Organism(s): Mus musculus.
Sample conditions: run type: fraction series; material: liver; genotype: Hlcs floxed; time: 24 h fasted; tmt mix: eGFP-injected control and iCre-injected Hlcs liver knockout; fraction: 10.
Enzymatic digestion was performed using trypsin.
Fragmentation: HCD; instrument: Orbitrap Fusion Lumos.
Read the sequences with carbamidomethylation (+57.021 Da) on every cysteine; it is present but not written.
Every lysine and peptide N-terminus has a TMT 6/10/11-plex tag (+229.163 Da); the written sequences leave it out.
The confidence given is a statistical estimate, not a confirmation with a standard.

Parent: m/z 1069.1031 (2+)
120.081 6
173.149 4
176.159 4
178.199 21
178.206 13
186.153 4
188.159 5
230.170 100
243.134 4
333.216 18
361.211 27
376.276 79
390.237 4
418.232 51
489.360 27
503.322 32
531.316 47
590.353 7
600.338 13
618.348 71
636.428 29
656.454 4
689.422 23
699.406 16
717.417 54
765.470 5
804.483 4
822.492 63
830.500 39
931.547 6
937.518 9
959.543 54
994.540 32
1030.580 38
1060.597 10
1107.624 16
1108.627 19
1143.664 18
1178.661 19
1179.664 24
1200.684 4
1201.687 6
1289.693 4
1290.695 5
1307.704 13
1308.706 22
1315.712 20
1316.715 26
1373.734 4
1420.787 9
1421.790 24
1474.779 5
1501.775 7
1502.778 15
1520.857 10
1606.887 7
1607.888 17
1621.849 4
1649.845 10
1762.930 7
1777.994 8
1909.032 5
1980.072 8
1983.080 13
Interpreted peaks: 376.276 = y1 +K, 489.360 = y2 +I, 636.428 = y3 +F, 765.470 = y4 +E, 822.492 = y5 +G, 937.518 = y6 +D, 994.540 = y7 +G, 1107.624 = y8 +L, 1178.661 = y9 +A, 1307.704 = y10 +E, 1420.787 = y11 +L, 1606.887 = y13 +SV, 361.211 = b1 +M, 418.232 = b2 +G, 531.316 = b3 +I, 618.348 = b4 +S, 717.417 = b5 +V, 830.500 = b6 +L, 959.543 = b7 +E, 1030.580 = b8 +A, 1143.664 = b9 +L, 1200.684 = b10 +G, 1315.712 = b11 +D, 1501.775 = b13 +GE, 804.483 = y5-18, 1289.693 = y10-18, 600.338 = b4-18, 699.406 = b5-18, 333.216 = a1, 390.237 = a2, 503.322 = a3, 590.353 = a4, 689.422 = a5, 931.547 = a7, 1060.597 = precursor-17^2+, 243.134 = internal LE, 120.081 = immonium F, 230.170 = whole tag, 1108.627 = y8 13C, 1179.664 = y9 13C, 1201.687 = b10 13C, 1290.695 = y10-18 13C, 1316.715 = b11 13C
Interpretation: MGISVLEALGDGEFIK
Posterior probability: 0.99
Other contenders: -
Precursor mass error: +0.5 ppm
Bond coverage: 15 of 15
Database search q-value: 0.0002
Organism: Mus musculus
Residues whose order the peaks leave open: none